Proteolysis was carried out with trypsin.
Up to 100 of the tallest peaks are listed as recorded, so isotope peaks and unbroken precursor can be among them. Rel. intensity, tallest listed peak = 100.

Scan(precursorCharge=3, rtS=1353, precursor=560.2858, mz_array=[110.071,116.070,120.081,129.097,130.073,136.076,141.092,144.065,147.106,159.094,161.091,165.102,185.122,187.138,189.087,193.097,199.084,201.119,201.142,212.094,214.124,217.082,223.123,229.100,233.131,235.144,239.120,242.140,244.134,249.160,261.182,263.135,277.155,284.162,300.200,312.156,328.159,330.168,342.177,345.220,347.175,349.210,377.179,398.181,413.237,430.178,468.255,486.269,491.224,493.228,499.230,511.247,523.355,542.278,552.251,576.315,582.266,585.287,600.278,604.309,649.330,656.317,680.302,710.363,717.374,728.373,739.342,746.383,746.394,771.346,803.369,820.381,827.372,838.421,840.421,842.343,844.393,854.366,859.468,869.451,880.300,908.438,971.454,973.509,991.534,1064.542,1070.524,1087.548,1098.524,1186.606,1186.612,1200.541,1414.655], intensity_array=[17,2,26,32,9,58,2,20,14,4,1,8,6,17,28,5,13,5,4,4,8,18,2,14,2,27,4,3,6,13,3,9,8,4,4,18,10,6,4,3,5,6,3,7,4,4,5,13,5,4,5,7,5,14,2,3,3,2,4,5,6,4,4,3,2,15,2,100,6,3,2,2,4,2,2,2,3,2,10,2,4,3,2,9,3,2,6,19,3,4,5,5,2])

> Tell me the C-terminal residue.
Lysine (K)

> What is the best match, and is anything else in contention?
DTLYVNNIPYHTTK 0.99

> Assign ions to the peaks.
immonium H = 110.071; y2-17^2 = 116.070; immonium Y = 136.076; a2 = 189.087; b2 = 217.082; int LY-28 = 249.160; int LY = 277.155; b3-18 = 312.156; int VNN = 328.159; b3 = 330.168; int NNI = 342.177; y3 = 349.210; int YVN = 377.179; int PYH = 398.181; y4-18 = 468.255; y4 = 486.269; int YVNN = 491.224; b4 = 493.228; int PYHT = 499.230; int PYHTT = 600.278; y5 = 649.330; y6-18 = 728.373; y6 = 746.383; b7-17 = 803.369; b7 = 820.381; y7 = 859.468; y8 = 973.509; y9-17 = 1070.524; y9 = 1087.548; y10 = 1186.612; b12-17 = 1414.655

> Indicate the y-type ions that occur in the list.
y3, y4, y5, y6, y7, y8, y9 and y10.

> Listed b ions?
b2, b3, b4 and b7.